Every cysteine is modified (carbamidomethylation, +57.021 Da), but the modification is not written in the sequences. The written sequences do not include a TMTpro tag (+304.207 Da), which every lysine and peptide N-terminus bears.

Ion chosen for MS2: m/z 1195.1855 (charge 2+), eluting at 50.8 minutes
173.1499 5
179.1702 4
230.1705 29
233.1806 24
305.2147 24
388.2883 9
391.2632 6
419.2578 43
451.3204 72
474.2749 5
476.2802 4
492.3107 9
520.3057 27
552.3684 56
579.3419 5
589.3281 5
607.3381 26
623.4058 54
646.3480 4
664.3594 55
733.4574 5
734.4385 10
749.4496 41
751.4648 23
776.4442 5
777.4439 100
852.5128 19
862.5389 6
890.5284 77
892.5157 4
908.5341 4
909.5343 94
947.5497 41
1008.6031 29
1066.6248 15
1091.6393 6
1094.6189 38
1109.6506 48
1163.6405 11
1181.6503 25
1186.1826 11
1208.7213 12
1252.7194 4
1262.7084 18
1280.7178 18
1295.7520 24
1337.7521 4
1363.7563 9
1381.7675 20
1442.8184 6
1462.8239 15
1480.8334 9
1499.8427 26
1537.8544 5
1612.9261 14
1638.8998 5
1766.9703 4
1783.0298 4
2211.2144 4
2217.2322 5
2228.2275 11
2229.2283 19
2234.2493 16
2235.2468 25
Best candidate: NTSGILGFSVTVGTQATK
Chance of being right: 0.99
Modifications: only the fixed ones; Chemical formula: C93[13C]14H179N23[15N]4O33; Calculated monoisotopic mass: 2388.3510 Da; Error: +2.3 ppm; Explained intensity: 87%; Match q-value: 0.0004; Protein match: Nardilysin (NRDC, O43847); Residues: 968-985; Taxon: Homo sapiens; Order taken from the database: none
Ion assignments:
cleaved tag: 305.2147
a1: 391.2632
b1: 419.2578
y1: 451.3204
a2: 492.3107
b2: 520.3057
y2: 552.3684
a3: 579.3419
b3-18: 589.3281
b3: 607.3381
y3: 623.4058
b4-18: 646.3480
b4: 664.3594
y4-18: 733.4574
y4-17: 734.4385
a5: 749.4496
y4: 751.4648
b5: 777.4439
y5: 852.5128
a6: 862.5389
b6: 890.5284
y6-17: 892.5157
y6: 909.5343
b7: 947.5497
y7: 1008.6031
a8: 1066.6248
y8-18: 1091.6393
b8: 1094.6189
y8: 1109.6506
b9-18: 1163.6405
b9: 1181.6503
prec-18^2+: 1186.1826
y9: 1208.7213
a10: 1252.7194
b10-18: 1262.7084
b10: 1280.7178
y10: 1295.7520
b11-18: 1363.7563
b11: 1381.7675
y11: 1442.8184
b12-18: 1462.8239
b12: 1480.8334
y12: 1499.8427
b13: 1537.8544
y13: 1612.9261
b14: 1638.8998
b15: 1766.9703
y15: 1783.0298

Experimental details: The sample originates from Homo sapiens. The sample: material: cells; health: childhood B cell precursor acute lymphoblastic leukemia; extract: soluble protein after heat treatment; fraction: 56. Digestion protease: trypsin. For these measurements the instrument was Q Exactive HF and fragmentation was done by HCD.